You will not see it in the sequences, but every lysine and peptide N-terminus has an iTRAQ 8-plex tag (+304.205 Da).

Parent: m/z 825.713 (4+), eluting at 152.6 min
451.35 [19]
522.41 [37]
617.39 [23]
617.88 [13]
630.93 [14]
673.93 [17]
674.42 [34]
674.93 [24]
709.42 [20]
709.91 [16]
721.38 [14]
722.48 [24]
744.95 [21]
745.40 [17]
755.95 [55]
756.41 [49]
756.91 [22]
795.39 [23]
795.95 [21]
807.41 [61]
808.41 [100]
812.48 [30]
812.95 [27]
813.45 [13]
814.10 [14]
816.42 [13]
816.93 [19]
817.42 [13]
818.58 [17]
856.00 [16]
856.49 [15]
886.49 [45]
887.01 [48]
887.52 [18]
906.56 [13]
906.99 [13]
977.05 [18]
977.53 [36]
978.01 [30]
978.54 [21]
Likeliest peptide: VSVVEPGNFIAATSLYSPESIQAIAK [0.90]
Explained intensity: 33%; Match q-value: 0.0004; Protein: D-beta-hydroxybutyrate dehydrogenase, mitochondrial (BDH1, Q02338); Taxon: Homo sapiens; Measured neutral mass: 3298.823 Da; Residues the ladder does not order: V1-E5, P6-I10, P18-I24
Explained peaks: 451.35 y1; 522.41 y2; 630.93 y9^2; 755.95 y11^2; 812.48 y12^2; 856.00 y13^2; 906.56 y14^2; 978.01 y16^2; 818.58 b5; 795.39 b13^2; 977.05 b16^2; 886.49 b15-H2O^2; 617.39 y3-H2O or b9^2

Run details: The sample was prepared from Homo sapiens. Sample conditions: material: brain frontal lobe extract; clinical group: non-dementia postmortem; extract: streptavidin affinity capture eluate with biotinylated somatostatin peptide baits; mixed baits: SST28, SST14, SST14Δ7–10 control. Digestion protease: trypsin. Fragmentation by CID; spectra measured on Orbitrap Fusion ETD. Fragment tolerance: 0.5 m/z.